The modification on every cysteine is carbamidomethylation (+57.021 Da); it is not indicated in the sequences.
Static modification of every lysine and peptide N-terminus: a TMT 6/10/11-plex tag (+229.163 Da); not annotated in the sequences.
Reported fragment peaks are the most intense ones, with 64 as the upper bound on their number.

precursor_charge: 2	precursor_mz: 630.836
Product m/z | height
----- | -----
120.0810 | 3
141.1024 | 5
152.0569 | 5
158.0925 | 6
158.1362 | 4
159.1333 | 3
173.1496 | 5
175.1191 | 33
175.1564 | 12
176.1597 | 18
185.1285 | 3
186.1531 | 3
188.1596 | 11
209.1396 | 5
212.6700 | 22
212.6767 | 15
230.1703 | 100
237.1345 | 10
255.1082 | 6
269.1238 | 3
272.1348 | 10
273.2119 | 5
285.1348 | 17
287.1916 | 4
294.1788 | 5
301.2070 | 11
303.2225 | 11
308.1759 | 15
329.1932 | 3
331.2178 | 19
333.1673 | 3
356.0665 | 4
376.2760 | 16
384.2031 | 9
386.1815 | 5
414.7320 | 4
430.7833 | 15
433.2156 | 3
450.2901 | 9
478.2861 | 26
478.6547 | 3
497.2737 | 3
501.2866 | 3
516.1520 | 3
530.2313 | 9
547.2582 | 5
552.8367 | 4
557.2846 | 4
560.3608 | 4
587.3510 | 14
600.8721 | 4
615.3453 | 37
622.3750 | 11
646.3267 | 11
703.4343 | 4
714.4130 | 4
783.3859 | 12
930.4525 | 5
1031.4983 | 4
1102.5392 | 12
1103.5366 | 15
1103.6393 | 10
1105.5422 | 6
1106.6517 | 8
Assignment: TFHVNSGNR (secure)
Mods: only the fixed ones
Explained intensity: 50%
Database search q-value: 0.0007
Protein match: Pregnancy zone protein (Pzp, Q61838)
Protein's organism: Mus musculus
Precursor neutral mass: 1259.657 Da
Matched peaks: y1 175.1191, y4 433.2156, y5 547.2582, y6 646.3267, y7 783.3859, y8 930.4525, b1 331.2178, b2 478.2861, b3 615.3453, b4 714.4130, b5^2+ 414.7320, y1-NH3 158.0925, y2-NH3 272.1348, y5-NH3 530.2313, a1 303.2225, a2 450.2901, a3 587.3510, internal FHV 384.2031, immonium F 120.0810, whole tag 230.1703

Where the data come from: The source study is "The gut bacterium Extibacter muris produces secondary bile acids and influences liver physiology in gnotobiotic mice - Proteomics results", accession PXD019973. Sample source (organism): Mus musculus. Mice were colonized from birth with the minimal microbiota Oligo-MM with or without Extibacter muris and fed a low-fat or high-fat diet for eight weeks. Liver proteomes were measured by TMT-labelled untargeted proteomics to assess the effect of E. muris colonization. Digest: trypsin. Data were collected on Q Exactive HF.